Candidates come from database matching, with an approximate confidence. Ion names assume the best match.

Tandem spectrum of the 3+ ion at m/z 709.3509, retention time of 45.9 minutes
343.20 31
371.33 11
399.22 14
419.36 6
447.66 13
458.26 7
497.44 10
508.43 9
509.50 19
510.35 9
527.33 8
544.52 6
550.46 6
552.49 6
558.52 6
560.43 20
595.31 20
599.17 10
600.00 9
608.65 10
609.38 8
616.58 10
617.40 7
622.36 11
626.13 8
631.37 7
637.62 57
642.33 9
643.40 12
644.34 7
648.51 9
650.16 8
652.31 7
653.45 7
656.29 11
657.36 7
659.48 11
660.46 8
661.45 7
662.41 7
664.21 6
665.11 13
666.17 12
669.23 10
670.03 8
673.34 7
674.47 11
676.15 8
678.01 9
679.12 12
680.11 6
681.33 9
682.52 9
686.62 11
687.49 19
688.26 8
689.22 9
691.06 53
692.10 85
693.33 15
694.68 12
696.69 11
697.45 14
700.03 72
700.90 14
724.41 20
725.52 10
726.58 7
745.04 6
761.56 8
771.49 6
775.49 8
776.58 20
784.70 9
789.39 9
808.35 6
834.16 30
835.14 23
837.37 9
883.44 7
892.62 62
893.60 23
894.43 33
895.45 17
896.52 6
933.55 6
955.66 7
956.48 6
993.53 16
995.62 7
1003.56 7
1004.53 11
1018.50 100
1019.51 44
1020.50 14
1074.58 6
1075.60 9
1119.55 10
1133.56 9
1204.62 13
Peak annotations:
- 343.20: y3
- 419.36: y7++
- 458.26: y4
- 497.44: y9++
- 595.31: y5
- 626.13: y12++
- 637.62: y18+++
- 676.15: b6
- 724.41: y6
- 725.52: y6 13C
- 776.58: y15++
- 789.39: b7
- 834.16: y16++
- 837.37: y7
- 883.44: b17-H2O++
- 892.62: b17++
- 894.43: y8
- 895.45: y8 13C
- 933.55: b9
- 955.66: y18++
- 993.53: y9
- 1074.58: y10-H2O
- 1075.60: y10-NH3
- 1133.56: b11
Putative IDs:
- SEDKDTISGTVVGIEHDPAR (prob. 0.99)
Modifications: none
Chemical formula: C88H144N26O35
Calculated monoisotopic mass: 2125.0287 Da
Precursor mass error: +1.0 ppm
Intensity explained: 28%
Cleavages seen: 14 of 19
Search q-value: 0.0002
From protein: Large ribosomal subunit protein uL2 (rpl2, A0A558GB24)
Protein positions: 33-52
Observed mass: 2125.031 Da
Order not shown by the fragments: S1-E2, D3-K4, T10-V11, P18-R20

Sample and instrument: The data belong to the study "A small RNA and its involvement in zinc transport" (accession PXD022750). The sample derives from Haloferax volcanii. Recorded for this sample: strain: H66; genotype: wild type; material: cells; extract: cytosolic fraction; medium: Hv-Ca medium with uracil; time: exponential phase (OD650 0.6-0.74). For digestion, trypsin was used. Measured on LTQ Orbitrap Velos (CID). Fragment m/z values are accurate only to about 0.5.